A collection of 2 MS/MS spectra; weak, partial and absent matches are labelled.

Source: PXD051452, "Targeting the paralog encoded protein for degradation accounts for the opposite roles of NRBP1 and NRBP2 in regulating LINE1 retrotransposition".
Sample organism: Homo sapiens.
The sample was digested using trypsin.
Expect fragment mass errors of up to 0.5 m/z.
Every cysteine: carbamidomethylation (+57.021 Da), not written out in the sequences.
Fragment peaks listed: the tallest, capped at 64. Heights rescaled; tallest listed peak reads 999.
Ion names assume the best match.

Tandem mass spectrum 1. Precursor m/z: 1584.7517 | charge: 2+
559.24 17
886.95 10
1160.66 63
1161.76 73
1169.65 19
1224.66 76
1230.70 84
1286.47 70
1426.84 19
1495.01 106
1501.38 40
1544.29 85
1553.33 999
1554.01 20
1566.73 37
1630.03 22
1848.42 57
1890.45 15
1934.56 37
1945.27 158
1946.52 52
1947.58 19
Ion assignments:
m/z 1224.66: y11
m/z 1426.84: y13 +SD
m/z 1286.47: b10
m/z 1630.03: b13 +QSQ
m/z 1945.27: b16 +ISD
Suggested sequence: [-17.0265]-QLYEEEIRELQSQISDTSVVLSM[+15.9949]DNSR, 60% / anything else, 40%

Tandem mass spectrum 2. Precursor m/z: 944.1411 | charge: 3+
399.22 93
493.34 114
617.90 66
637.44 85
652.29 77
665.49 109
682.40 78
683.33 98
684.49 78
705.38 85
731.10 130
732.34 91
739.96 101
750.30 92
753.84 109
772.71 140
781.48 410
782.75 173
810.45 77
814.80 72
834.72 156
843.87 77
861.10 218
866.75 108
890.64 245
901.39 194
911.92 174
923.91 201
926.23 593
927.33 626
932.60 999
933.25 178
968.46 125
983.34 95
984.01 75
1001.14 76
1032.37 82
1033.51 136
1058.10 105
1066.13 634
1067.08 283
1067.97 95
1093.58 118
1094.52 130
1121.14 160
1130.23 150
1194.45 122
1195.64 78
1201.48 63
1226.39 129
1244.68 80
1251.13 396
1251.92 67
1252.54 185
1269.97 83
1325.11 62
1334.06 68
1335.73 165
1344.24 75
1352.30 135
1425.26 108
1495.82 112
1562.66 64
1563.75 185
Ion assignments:
m/z 750.30: y7
m/z 1093.58: y10 +ETI
m/z 1335.73: y12 +NK
m/z 781.48: y14++ +PE
m/z 1066.13: y19++
m/z 1130.23: y20++ +K
m/z 753.84: y20+++
m/z 1194.45: y21++ +K
m/z 1251.13: y22++ +I
m/z 399.22: b7++
m/z 926.23: b8 +E
m/z 1495.82: b13
m/z 1121.14: y20-H2O++
m/z 682.40: b6-H2O
m/z 683.33: b6-NH3
m/z 1252.54: b11-NH3
Suggested sequence: QSDIKKPENTQPENKETISQATSEK, 90%
Intensity explained: 34%
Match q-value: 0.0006